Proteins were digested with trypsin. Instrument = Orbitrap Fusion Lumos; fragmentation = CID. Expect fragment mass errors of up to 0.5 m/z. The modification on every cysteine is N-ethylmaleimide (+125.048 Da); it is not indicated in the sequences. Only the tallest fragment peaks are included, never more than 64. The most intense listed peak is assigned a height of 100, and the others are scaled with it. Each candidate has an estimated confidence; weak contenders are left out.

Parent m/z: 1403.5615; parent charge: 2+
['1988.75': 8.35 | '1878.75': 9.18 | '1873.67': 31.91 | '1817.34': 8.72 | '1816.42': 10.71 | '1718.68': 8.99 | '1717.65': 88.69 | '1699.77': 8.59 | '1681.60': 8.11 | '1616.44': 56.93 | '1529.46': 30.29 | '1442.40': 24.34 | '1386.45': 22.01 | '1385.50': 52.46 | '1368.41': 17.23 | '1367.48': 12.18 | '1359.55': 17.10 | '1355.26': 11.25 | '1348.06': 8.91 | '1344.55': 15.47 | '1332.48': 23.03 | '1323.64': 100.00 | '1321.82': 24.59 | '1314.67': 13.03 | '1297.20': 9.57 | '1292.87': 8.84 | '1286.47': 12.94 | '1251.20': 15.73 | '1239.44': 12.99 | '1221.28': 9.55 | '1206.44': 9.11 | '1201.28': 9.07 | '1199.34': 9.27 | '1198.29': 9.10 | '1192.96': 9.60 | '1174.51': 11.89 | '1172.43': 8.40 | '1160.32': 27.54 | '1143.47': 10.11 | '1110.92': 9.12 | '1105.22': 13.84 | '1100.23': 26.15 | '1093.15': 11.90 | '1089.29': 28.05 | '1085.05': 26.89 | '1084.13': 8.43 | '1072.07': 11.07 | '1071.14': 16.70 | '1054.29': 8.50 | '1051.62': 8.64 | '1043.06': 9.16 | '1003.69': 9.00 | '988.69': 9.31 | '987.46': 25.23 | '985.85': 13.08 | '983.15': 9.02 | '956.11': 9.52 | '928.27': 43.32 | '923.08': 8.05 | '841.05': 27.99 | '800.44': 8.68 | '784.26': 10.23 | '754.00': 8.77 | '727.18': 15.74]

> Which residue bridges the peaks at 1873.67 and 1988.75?
The observed gap, 115.08, agrees with the residue mass of aspartate (D), 115.03.

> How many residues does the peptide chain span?
Its length is 26 residues.

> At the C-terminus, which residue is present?
The residue is arginine (R).

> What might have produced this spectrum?
SSMVCAGGDGVTSSCNGDSGGPLNCR (99%)

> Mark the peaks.
1717.65 y15; 1616.44 y14; 928.27 y8; 1873.67 y17; 1529.46 y13; 1089.29 b11; 1100.23 y10; 1442.40 y12; 727.18 y5; 784.26 y6; 1201.28 y22^2; 1718.68 y15 isotope; 1988.75 y18